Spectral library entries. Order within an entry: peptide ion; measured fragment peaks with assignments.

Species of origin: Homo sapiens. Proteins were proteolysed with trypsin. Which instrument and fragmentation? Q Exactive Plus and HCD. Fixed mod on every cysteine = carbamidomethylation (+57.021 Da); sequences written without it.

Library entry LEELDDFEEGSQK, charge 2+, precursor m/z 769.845
Mz 101.071 Int 20 "imm Q"
Mz 102.055 Int 21 "imm E"
Mz 110.071 Int 21
Mz 115.086 Int 7
Mz 119.049 Int 9
Mz 120.081 Int 39 "imm F"
Mz 129.102 Int 100 "y1-18"
Mz 130.065 Int 7
Mz 130.086 Int 17 "y1-17"
Mz 136.075 Int 27
Mz 147.113 Int 26 "y1"
Mz 155.081 Int 7
Mz 157.133 Int 13
Mz 175.119 Int 32
Mz 197.128 Int 18
Mz 199.181 Int 10
Mz 201.123 Int 13 "int. LD-28"
Mz 213.087 Int 8
Mz 215.139 Int 96 "a2"
Mz 223.107 Int 14
Mz 225.123 Int 9 "b2-18"
Mz 229.118 Int 13 "int. LD"
Mz 241.082 Int 7 "int. EE-18"
Mz 243.108 Int 10
Mz 243.133 Int 75 "b2"
Mz 244.165 Int 13
Mz 258.144 Int 13 "y2-17"
Mz 259.092 Int 14 "int. EE"
Mz 331.197 Int 9
Mz 344.145 Int 7 "int. LDD"
Mz 354.166 Int 9 "b3-18"
Mz 362.202 Int 8 "y3"
Mz 372.176 Int 35 "b3"
Mz 398.719 Int 13
Mz 419.226 Int 23 "y4"
Mz 446.235 Int 16
Mz 487.223 Int 8
Mz 498.311 Int 8
Mz 533.263 Int 8
Mz 548.266 Int 19 "y5"
Mz 677.309 Int 24 "y6"
Mz 699.381 Int 9
Mz 719.342 Int 10
Mz 751.869 Int 8
Mz 752.417 Int 7
Mz 824.381 Int 17 "y7"
Mz 867.431 Int 7
Mz 879.454 Int 7
Mz 880.476 Int 7
Mz 893.484 Int 17
Mz 894.473 Int 7
Mz 939.402 Int 18 "y8"
Mz 981.517 Int 9
Mz 982.534 Int 7
Mz 1001.477 Int 8
Mz 1054.424 Int 41 "y9"
Mz 1061.533 Int 13
Mz 1062.537 Int 45
Mz 1063.540 Int 47
Mz 1142.553 Int 7
Mz 1167.516 Int 25 "y10"
Mz 1278.554 Int 7 "y11-18"
Mz 1279.544 Int 7 "y11-17"
Mz 1296.537 Int 14
How sure: 0.99